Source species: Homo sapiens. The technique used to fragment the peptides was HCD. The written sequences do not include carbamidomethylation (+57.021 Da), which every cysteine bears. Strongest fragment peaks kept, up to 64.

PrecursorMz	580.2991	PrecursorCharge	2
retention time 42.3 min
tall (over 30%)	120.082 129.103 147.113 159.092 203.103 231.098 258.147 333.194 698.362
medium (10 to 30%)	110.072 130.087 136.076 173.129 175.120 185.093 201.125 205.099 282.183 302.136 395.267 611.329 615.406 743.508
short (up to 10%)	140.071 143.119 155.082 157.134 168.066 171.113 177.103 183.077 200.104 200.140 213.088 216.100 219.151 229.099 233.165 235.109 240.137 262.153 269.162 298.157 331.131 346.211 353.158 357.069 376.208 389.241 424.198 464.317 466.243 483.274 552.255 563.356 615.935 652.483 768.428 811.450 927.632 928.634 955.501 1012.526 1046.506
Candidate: FGGSLSGAHAQK - 99%
Modifications: none
Formula: C50H78N16O16
From protein: Propionyl-CoA carboxylase beta chain, mitochondrial (PCCB, P05166)
Residues: 129-140
Precursor neutral mass: 1158.584 Da
Annotation:
H immonium	110.072
F immonium	120.082
y(1)-H2O	129.103
y(1)-NH3	130.087
y(1)	147.113
a(2)	177.103
b(2)	205.099
internal-SGA	216.100
y(2)-NH3	258.147
y(3)	346.211
internal-SGAH	353.158
y(4)-NH3	466.243
y(4)	483.274
y(6)	611.329
y(7)	698.362
y(8)	811.450
y(10)	955.501
y(11)	1012.526